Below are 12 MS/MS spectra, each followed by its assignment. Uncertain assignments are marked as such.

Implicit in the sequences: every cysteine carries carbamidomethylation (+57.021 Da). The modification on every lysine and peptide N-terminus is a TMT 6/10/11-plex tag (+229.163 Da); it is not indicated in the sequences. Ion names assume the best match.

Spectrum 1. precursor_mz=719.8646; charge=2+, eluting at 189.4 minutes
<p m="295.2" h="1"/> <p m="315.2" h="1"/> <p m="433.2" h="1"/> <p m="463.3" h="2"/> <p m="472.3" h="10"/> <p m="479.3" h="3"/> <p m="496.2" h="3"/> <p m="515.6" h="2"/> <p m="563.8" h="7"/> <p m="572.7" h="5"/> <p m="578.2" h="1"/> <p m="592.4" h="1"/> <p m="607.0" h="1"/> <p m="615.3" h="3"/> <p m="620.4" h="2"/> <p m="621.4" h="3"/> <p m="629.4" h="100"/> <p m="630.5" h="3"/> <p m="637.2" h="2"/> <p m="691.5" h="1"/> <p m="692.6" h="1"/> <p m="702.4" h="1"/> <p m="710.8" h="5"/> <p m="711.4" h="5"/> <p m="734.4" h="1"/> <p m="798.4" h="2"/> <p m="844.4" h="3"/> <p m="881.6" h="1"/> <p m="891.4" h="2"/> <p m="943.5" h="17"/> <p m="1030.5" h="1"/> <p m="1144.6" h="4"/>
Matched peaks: 943.5 -> b6; 710.8 -> parent-18^2; 1144.6 -> b8; 844.4 -> b5; 496.2 -> y4; 479.3 -> y4-17; 295.2 -> y2; 1030.5 -> b7
Assignment: DLQEEVSNLY
Estimated probability: 90%

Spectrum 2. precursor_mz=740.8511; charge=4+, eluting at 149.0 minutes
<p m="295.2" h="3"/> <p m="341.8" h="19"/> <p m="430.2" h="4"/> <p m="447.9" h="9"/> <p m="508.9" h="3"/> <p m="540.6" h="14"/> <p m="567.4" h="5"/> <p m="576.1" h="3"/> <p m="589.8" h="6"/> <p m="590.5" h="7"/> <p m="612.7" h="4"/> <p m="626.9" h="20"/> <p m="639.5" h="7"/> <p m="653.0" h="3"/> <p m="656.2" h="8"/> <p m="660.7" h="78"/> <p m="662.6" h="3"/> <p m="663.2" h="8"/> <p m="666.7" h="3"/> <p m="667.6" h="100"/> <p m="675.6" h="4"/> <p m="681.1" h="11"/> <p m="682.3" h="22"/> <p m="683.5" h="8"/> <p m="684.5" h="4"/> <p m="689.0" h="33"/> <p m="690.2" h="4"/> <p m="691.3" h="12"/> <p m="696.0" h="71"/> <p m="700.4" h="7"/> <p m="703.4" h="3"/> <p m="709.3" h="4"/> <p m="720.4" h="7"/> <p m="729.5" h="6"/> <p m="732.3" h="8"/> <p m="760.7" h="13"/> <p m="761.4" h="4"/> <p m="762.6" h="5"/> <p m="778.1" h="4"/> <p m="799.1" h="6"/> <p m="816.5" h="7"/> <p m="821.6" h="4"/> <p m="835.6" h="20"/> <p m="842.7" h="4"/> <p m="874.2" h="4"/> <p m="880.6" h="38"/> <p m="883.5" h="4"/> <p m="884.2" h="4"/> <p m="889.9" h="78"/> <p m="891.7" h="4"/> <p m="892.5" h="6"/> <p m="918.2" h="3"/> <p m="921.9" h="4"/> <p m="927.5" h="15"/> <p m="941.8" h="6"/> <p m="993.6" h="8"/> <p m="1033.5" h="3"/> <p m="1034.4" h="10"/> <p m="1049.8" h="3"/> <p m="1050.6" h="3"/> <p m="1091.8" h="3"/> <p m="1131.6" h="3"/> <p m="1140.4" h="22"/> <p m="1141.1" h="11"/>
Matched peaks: 660.7 -> y11^2; 889.9 -> b22^3; 689.0 -> b17^3; 682.3 -> b4; 1140.4 -> y20^2; 341.8 -> b4^2; 927.5 -> b23^3; 540.6 -> b8^2; 760.7 -> y20^3; 1034.4 -> y18^2; 447.9 -> b6^2; 732.3 -> b18^3; 683.5 -> b4 iso1; 567.4 -> b3; 430.2 -> b2; 761.4 -> b5-18; 295.2 -> y2; 1033.5 -> y8
Assignment: SLHDPDGQVVTYVSEAHEHDGYLY
Estimated probability: 99%

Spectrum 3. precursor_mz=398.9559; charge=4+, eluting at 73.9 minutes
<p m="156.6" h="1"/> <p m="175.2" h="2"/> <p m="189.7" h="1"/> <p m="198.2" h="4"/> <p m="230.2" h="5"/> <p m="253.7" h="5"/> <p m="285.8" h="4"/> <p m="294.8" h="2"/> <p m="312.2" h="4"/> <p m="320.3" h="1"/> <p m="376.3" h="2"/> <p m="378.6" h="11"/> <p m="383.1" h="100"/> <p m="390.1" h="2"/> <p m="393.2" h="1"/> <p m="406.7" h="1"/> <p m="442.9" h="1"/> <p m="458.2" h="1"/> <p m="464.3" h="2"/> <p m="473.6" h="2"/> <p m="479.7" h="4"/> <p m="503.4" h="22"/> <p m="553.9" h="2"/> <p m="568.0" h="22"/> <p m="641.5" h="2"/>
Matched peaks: 568.0 -> b7^2; 503.4 -> b6^2; 230.2 -> y3^2; 312.2 -> y2; 479.7 -> y7^2; 175.2 -> y1; 294.8 -> y4^2; 641.5 -> b8^2
Assignment: YLERVDEM[+15.9949]HR
Estimated probability: 99%

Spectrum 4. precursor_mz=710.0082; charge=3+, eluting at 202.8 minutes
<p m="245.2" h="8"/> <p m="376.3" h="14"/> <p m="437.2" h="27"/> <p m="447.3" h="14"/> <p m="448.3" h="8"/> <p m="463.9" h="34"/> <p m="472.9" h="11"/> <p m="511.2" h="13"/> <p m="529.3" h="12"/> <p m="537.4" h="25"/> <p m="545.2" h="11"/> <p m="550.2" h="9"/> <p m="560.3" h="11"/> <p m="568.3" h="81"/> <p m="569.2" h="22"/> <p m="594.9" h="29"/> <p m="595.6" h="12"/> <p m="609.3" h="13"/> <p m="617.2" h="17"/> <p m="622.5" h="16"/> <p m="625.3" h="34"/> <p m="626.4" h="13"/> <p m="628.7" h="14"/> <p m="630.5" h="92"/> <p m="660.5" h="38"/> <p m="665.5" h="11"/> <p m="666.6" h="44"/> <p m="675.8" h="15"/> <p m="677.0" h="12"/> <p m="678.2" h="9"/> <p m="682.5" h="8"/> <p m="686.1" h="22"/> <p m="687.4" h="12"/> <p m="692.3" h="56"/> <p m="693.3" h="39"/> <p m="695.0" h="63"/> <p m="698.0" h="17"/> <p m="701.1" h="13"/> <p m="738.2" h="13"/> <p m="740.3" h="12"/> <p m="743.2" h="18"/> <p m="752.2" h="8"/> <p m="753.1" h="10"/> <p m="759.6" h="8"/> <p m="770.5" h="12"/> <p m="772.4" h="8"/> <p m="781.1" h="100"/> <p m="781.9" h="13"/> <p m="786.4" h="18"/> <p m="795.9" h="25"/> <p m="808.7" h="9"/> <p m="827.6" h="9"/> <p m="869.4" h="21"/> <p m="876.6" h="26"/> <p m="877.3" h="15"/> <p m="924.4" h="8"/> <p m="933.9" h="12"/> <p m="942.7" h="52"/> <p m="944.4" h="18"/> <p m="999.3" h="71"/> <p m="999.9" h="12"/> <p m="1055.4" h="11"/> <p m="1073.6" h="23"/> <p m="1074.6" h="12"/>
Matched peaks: 781.1 -> b13^2; 630.5 -> b10^2; 568.3 -> y5; 999.3 -> b17^2; 695.0 -> b11^2; 942.7 -> b16^2; 625.3 -> y6; 594.9 -> b9^2; 1073.6 -> b8; 569.2 -> y5 iso1; 869.4 -> y8; 786.4 -> b5; 944.4 -> b7; 626.4 -> y6 iso1; 1074.6 -> b8 iso1; 529.3 -> b3; 740.3 -> y7; 1055.4 -> y10; 550.2 -> y5-18; 245.2 -> y2
Assignment: IGEEQSAEDAEDGPPELL
Estimated probability: 90%

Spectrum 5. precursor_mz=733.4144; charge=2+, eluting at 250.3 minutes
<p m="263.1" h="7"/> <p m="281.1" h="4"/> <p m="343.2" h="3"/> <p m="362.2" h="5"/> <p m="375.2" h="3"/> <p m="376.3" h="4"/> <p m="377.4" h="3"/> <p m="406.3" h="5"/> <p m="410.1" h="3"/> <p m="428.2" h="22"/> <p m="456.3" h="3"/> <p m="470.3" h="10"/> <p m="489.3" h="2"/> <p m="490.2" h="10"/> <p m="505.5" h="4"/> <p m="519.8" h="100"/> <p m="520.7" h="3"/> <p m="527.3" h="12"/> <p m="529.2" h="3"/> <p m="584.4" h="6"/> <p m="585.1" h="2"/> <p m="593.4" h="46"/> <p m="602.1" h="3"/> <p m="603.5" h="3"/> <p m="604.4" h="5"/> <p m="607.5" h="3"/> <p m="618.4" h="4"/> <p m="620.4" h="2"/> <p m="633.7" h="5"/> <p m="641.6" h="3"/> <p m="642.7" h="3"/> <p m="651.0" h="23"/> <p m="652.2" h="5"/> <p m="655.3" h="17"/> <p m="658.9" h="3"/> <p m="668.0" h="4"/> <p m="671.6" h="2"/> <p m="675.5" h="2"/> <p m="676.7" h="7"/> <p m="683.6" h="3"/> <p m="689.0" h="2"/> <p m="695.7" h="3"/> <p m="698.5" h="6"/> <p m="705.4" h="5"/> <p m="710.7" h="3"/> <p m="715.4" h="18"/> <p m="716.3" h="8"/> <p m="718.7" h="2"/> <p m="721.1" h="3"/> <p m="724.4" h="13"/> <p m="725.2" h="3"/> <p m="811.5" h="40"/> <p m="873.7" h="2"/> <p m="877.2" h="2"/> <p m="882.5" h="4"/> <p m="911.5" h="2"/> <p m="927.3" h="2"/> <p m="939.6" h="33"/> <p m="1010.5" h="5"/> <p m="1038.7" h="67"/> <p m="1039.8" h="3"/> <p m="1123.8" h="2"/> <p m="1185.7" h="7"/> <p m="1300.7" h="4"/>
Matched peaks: 1038.7 -> b7; 811.5 -> b5; 939.6 -> b6; 428.2 -> y3; 655.3 -> y5; 724.4 -> parent-18^2; 527.3 -> y4; 263.1 -> y2-18; 1185.7 -> b8; 698.5 -> b4; 584.4 -> b3; 1010.5 -> y8; 281.1 -> y2; 882.5 -> y7; 1300.7 -> b9; 410.1 -> y3-18; 456.3 -> b2; 343.2 -> b1; 1039.8 -> b7 iso1
Assignment: ILQNIQVFDF
Estimated probability: 99%

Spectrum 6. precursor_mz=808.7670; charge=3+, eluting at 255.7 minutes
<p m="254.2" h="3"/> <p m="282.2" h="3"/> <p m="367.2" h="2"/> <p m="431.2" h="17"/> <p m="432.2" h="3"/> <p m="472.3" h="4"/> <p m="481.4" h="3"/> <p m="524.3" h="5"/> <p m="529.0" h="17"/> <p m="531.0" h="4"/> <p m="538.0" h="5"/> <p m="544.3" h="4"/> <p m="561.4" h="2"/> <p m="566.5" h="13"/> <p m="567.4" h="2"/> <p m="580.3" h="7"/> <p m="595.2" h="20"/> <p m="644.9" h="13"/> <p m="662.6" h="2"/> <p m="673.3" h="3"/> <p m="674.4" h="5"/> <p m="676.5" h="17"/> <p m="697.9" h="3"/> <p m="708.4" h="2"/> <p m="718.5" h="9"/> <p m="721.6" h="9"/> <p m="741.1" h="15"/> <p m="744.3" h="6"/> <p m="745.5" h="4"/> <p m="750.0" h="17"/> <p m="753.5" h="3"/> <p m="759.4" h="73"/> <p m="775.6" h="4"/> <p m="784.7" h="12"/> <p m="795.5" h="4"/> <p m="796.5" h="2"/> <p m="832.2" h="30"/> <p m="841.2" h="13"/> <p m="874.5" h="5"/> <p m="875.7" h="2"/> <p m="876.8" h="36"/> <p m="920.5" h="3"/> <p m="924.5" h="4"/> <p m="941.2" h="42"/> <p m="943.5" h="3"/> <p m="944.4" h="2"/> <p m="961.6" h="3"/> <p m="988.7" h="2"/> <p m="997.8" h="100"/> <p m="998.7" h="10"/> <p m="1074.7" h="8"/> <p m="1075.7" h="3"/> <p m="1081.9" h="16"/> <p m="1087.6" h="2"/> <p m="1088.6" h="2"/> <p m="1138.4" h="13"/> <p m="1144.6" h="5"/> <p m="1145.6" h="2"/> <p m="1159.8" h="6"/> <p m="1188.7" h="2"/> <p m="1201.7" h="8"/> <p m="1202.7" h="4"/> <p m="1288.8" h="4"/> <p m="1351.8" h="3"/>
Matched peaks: 997.8 -> b17^2; 941.2 -> b16^2; 876.8 -> b15^2; 832.2 -> b14-18^2; 595.2 -> b10^2; 431.2 -> y4; 676.5 -> b11^2; 1081.9 -> b19^2; 741.1 -> b12^2; 841.2 -> b14^2; 566.5 -> b9^2; 1138.4 -> b20^2; 784.7 -> b13^2; 1074.7 -> b8; 744.3 -> y7; 874.5 -> b6; 674.4 -> b4; 544.3 -> y5; 472.3 -> b2-18; 673.3 -> y6; 1075.7 -> b8 iso1; 432.2 -> y4 iso1; 961.6 -> b7; 1351.8 -> b11; 943.5 -> b7-18; 1188.7 -> b10; 875.7 -> b6 iso1; 561.4 -> b3
Assignment: LFALAESLGGYESLAELPAIM
Estimated probability: 90%

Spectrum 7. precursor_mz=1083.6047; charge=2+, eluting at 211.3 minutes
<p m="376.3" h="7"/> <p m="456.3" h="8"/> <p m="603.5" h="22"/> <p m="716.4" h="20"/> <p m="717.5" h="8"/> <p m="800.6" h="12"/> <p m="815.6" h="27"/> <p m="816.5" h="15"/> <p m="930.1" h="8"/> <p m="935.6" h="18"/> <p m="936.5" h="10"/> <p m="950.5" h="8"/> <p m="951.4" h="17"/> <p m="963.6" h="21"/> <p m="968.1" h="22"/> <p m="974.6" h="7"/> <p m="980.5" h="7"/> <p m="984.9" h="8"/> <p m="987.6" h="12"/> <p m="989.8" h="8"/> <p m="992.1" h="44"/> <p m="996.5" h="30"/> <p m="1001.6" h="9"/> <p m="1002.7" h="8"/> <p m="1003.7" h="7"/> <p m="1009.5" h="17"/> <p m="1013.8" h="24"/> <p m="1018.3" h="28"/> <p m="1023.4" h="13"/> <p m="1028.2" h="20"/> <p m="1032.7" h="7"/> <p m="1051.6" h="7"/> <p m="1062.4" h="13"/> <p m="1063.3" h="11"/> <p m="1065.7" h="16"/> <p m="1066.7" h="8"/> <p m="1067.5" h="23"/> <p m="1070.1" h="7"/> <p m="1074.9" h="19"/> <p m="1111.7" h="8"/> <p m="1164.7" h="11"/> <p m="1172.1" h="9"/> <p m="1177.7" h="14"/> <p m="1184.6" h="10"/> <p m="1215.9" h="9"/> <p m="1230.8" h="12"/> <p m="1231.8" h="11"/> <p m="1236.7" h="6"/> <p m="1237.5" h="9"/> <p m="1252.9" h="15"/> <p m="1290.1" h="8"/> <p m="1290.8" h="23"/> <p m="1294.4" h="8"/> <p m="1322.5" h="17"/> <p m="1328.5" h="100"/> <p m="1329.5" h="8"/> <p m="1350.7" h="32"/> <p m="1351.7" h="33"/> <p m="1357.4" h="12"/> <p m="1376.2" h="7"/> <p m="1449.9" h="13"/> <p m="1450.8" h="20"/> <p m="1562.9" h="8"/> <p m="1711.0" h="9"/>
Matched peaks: 1351.7 -> y10 iso1; 1350.7 -> y10; 815.6 -> b5; 603.5 -> b3; 716.4 -> b4; 935.6 -> y6; 816.5 -> b5 iso1; 1230.8 -> b9; 1164.7 -> y8; 1231.8 -> b9 iso1; 936.5 -> y6 iso1; 1001.6 -> b7; 456.3 -> b2; 717.5 -> b4 iso1; 1562.9 -> y12; 376.3 -> y1; 1032.7 -> y7-18
Assignment: ILFIVGENDQCLASK isolated at M+1
Estimated probability: 99%

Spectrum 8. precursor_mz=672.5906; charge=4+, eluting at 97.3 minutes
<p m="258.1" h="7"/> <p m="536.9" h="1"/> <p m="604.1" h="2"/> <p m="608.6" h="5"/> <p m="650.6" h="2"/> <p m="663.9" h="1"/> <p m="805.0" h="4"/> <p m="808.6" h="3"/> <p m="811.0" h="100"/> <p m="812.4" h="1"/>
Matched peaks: 811.0 -> b17^3; 258.1 -> y3; 608.6 -> b9^2; 808.6 -> b12^2
Assignment: TNQGLQTDQREDPECAKPAA
Estimated probability: 60%

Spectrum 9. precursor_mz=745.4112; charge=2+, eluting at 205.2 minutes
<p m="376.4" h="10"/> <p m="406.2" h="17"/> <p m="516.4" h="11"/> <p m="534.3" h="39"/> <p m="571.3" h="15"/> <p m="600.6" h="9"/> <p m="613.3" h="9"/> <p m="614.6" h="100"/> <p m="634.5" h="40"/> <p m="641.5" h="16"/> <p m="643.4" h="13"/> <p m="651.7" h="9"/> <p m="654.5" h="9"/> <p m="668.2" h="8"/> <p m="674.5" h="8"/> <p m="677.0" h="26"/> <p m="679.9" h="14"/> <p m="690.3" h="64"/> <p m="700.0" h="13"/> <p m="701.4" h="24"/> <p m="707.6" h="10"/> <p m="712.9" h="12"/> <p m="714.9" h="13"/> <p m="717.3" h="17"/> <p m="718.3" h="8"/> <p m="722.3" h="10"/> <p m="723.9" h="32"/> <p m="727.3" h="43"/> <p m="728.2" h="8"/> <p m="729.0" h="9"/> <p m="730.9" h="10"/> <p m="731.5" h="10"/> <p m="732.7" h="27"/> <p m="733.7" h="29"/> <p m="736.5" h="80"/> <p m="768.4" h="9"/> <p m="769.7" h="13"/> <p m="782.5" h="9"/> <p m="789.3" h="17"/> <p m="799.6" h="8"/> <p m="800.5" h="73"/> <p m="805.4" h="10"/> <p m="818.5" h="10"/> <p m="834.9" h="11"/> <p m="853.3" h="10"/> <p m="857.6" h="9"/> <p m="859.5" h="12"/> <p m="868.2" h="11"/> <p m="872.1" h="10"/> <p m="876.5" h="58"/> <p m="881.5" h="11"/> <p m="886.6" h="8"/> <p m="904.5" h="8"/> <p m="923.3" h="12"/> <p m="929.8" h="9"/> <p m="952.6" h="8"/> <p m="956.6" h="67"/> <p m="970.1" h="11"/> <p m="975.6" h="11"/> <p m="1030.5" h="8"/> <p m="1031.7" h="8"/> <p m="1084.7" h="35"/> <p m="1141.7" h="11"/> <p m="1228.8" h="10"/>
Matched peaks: 614.6 -> b4; 736.5 -> parent-18^2; 800.5 -> b6; 956.6 -> b8; 690.3 -> y7; 876.5 -> y9; 534.3 -> y5; 1084.7 -> b9; 701.4 -> b5; 789.3 -> y8; 406.2 -> y4; 1141.7 -> b10; 975.6 -> y10; 1228.8 -> b11; 857.6 -> b7; 782.5 -> b6-18
Assignment: LTAVSVGVQGSGW
Estimated probability: 99%

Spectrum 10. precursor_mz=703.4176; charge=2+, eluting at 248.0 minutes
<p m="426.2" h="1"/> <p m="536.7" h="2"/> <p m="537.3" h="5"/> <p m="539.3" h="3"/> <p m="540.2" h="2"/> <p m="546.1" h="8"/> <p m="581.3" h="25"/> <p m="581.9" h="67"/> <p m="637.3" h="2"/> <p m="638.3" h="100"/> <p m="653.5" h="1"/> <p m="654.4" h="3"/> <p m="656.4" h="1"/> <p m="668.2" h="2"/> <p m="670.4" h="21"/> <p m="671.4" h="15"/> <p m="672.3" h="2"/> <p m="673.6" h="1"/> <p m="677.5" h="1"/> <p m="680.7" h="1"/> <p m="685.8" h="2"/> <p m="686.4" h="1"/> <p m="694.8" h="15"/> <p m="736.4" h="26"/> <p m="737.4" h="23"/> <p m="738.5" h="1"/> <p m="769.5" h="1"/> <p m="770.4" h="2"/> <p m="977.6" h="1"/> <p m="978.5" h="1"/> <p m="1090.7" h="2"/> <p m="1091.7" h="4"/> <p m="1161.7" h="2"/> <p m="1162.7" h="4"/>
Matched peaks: 736.4 -> b4; 670.4 -> y7; 637.3 -> b3; 1090.7 -> b8; 1161.7 -> b9; 977.6 -> b7
Assignment: M[+15.9949]IFVPGSIALL
Estimated probability: 90%

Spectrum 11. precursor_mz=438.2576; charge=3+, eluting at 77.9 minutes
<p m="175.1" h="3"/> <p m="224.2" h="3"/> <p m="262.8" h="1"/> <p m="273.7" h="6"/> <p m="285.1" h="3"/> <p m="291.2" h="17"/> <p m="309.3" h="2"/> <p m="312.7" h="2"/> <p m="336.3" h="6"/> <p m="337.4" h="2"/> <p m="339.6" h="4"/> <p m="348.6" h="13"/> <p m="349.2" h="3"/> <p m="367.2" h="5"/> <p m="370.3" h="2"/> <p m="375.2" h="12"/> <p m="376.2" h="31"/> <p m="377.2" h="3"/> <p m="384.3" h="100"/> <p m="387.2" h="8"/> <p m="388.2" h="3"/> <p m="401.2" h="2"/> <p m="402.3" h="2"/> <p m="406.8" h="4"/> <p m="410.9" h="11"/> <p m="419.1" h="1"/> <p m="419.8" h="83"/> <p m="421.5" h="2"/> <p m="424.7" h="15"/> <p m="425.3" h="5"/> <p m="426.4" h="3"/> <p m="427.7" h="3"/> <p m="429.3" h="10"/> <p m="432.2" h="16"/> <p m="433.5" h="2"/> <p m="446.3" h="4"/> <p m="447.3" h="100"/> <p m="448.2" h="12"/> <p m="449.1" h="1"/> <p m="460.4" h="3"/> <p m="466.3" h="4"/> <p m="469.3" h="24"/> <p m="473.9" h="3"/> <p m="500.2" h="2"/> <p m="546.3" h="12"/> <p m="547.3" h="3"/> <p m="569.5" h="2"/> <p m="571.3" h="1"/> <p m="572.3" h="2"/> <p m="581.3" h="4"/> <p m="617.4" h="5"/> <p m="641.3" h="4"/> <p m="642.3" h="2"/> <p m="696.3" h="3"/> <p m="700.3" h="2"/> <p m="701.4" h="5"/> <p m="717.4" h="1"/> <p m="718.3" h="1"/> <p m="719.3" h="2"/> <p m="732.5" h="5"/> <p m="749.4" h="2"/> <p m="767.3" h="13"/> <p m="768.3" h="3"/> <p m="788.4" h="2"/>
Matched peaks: 384.3 -> b5^2; 447.3 -> y2; 376.2 -> y1; 469.3 -> b7^2; 291.2 -> b3^2; 432.2 -> parent-18^3; 424.7 -> y6^2 or b6-18^2; 348.6 -> b4^2; 767.3 -> b5; 375.2 -> b5-18^2; 546.3 -> y3; 429.3 -> y2-18; 273.7 -> y3^2; 732.5 -> y5; 617.4 -> y4; 367.2 -> b1; 581.3 -> b3; 466.3 -> b2; 377.2 -> y1 iso1; 473.9 -> y7^2; 696.3 -> b4; 768.3 -> b5 iso1; 547.3 -> y3 iso1
Assignment: HVN[+0.9840]DAVAK
Estimated probability: 99%

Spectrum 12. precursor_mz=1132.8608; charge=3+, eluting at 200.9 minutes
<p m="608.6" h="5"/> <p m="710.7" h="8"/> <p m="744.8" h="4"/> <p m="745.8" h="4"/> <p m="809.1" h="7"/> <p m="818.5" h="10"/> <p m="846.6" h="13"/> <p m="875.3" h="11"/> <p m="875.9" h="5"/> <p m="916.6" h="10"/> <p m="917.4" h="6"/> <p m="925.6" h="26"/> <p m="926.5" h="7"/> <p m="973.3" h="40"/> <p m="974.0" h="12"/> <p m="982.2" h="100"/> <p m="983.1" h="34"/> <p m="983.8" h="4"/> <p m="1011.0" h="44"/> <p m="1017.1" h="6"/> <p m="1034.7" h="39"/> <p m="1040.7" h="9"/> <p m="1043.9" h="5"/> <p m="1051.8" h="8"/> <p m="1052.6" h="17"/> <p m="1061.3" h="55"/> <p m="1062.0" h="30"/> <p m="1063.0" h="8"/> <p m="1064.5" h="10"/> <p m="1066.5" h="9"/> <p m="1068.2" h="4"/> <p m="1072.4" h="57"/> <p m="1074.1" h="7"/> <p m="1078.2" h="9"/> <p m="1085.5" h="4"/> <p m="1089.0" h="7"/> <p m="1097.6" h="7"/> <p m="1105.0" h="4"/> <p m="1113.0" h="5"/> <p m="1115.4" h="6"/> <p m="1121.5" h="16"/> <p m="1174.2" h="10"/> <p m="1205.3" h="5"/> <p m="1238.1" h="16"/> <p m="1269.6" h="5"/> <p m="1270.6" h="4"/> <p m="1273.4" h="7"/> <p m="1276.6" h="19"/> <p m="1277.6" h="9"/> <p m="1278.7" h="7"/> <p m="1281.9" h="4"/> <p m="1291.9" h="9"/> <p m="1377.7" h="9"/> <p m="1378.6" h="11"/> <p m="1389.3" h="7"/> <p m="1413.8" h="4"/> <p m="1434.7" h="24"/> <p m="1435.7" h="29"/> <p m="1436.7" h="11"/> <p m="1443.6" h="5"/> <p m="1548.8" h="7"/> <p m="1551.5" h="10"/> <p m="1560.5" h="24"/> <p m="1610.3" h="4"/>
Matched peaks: 982.2 -> b16^2; 1061.3 -> b18^2; 973.3 -> b16-18^2 or b16-17^2; 925.6 -> b15^2; 1434.7 -> y13; 1276.6 -> y11; 846.6 -> b13^2; 875.3 -> b14^2; 916.6 -> b15-18^2; 1277.6 -> y11 iso1; 1377.7 -> y12; 710.7 -> b10^2; 1281.9 -> b22^2
Assignment: TFHEASEDCISQGGTLGTPQSELENEALF
Estimated probability: 90%

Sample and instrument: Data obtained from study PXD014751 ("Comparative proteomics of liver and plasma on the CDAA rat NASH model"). The sample was taken from Rattus norvegicus. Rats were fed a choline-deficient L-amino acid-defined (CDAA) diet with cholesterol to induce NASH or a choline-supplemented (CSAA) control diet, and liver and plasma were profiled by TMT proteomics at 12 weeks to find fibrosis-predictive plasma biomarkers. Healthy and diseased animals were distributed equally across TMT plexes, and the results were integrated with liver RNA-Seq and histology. The peptides come from proteins digested with trypsin. The fragmentation method was CID, and the measurements were made on Orbitrap Fusion Lumos. Fragment tolerance: 0.5 m/z.